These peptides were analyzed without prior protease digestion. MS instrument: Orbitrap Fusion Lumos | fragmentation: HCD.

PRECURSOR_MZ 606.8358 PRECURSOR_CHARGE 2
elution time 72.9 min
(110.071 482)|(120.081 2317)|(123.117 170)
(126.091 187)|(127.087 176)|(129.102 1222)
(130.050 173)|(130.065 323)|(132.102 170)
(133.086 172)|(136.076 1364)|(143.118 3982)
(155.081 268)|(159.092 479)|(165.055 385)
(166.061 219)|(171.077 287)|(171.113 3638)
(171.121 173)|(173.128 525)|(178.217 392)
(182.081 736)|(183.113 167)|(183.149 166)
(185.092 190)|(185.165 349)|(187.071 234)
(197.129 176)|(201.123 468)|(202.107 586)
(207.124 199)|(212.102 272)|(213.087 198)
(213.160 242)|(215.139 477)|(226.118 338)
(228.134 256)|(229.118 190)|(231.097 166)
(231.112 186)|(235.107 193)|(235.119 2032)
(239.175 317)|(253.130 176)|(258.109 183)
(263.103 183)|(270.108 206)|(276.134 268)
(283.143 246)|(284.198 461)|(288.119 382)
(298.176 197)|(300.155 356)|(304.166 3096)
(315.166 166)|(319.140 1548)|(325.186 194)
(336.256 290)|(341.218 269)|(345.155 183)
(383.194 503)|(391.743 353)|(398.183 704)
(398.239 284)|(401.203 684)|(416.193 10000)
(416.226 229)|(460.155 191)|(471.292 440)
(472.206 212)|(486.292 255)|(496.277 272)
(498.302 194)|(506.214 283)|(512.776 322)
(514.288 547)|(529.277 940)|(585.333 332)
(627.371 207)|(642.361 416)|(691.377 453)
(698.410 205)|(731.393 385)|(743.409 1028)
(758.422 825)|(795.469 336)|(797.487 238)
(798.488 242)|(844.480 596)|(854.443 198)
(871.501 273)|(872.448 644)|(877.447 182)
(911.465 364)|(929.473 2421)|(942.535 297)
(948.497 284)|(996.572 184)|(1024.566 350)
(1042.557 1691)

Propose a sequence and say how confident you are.
AVLGETLIPHY (almost certain)

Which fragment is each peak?
110.071 imm H, 136.076 imm Y, 143.118 a2, 171.113 b2, 182.081 y1, 185.165 internal VL-CO, 187.071 internal GE, 197.129 internal TL-H2O, 207.124 internal PH-CO, 213.087 internal ET-H2O, 213.160 internal VL, 215.139 internal TL, 231.097 internal ET, 235.119 internal PH, 270.108 internal GET-H2O, 284.198 b3, 288.119 internal GET, 300.155 internal LGE, 319.140 y2, 341.218 b4, 398.183 y3-H2O, 401.203 internal LGET, 416.193 y3, 512.776 y9-H2O++, 529.277 y4, 642.361 y5, 743.409 y6, 854.443 y7-H2O, 872.448 y7, 911.465 y8-H2O, 929.473 y8, 1042.557 y9